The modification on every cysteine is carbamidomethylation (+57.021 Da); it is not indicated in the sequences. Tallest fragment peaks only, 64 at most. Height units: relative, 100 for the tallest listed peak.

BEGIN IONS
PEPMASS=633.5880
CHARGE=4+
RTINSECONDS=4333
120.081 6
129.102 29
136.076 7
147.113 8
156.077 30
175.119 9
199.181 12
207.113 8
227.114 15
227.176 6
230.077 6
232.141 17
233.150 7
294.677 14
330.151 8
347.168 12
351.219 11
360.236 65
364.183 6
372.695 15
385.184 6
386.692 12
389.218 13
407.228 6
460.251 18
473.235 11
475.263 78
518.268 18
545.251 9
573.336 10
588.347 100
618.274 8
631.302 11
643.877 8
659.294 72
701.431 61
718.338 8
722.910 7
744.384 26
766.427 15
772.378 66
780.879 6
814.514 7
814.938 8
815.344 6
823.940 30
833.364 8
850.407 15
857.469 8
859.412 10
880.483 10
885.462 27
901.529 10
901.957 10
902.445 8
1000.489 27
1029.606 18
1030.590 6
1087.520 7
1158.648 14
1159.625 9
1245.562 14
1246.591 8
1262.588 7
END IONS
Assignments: 147.113 y1 +K, 360.236 y3 +GR, 475.263 y4 +D, 588.347 y5 +L, 294.677 y5^2+, 701.431 y6 +L, 351.219 y6^2+, 814.514 y7 +I, 1029.606 y10 +GAS, 1158.648 y11 +E, 643.877 y12^2+ +K, 722.910 y14^2+ +GT, 766.427 y15^2+ +S, 823.940 y16^2+ +D, 880.483 y17^2+ +I, 545.251 b4, 659.294 b5 +N, 330.151 b5^2+, 772.378 b6 +L, 386.692 b6^2+, 885.462 b7 +I, 1000.489 b8 +D, 1087.520 b9 +S, 859.412 b16^2+, 129.102 y1-H2O, 814.938 y16-H2O^2+, 850.407 b16-H2O^2+, 631.302 a5, 744.384 a6, 857.469 a7, 199.181 internal LI-CO, 227.176 internal LI
Hits:
1) ERVCNLIDSGTKEGASILLDGRK: 99%
Mods: only the fixed ones
Formula: C105H183N33O37S
Monoisotopic mass: 2530.3173 Da
Error: +2.2 ppm
Intensity explained: 71%
Protein's organism: Homo sapiens
Precursor neutral mass: 2530.323 Da

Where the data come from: This sample is of Homo sapiens origin. Experimental condition: clinical group: histologically normal; time: fetal; material: liver; extract: basic reversed-phase peptide fractionation; method: basic reversed-phase fractionation, LTQ Orbitrap Elite; fraction: 16. The protein sample was treated with trypsin for digestion. The technique used to fragment the peptides was HCD.